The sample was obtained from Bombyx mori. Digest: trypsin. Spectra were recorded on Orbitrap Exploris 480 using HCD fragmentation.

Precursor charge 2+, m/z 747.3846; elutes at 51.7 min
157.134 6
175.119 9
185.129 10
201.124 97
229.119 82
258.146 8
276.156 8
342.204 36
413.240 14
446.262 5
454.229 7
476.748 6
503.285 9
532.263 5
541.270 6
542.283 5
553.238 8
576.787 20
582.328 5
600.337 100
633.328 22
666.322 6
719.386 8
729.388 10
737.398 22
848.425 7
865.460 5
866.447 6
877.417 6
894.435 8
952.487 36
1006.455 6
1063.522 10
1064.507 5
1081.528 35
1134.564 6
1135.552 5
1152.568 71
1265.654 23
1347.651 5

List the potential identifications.
DIIAESQHPGGLEK
Estimated confidence: 99%
Runners-up: none close

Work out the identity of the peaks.
y2+ at 276.156, y4+ at 446.262, y5+ at 503.285, y6+ at 600.337, y7+ at 737.398, y8+ at 865.460, y9+ at 952.487, y9++ at 476.748, y10+ at 1081.528, y10++ at 541.270, y11+ at 1152.568, y11++ at 576.787, y12+ at 1265.654, y12++ at 633.328, b2+ at 229.119, b3+ at 342.204, b4+ at 413.240, b5+ at 542.283, b8+ at 894.435, b13+ at 1347.651, y2-H2O+ at 258.146, y6-H2O+ at 582.328, y7-H2O+ at 719.386, y8-NH3+ at 848.425, y10-H2O+ at 1063.522, y10-NH3+ at 1064.507, y10-H2O++ at 532.263, y11-H2O+ at 1134.564, a2+ at 201.124, int. IA-CO at 157.134, int. IA at 185.129, int. PGGLE at 454.229

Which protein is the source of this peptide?
KETTIN (Bmkettin, Q8T103), residues 1007 to 1020.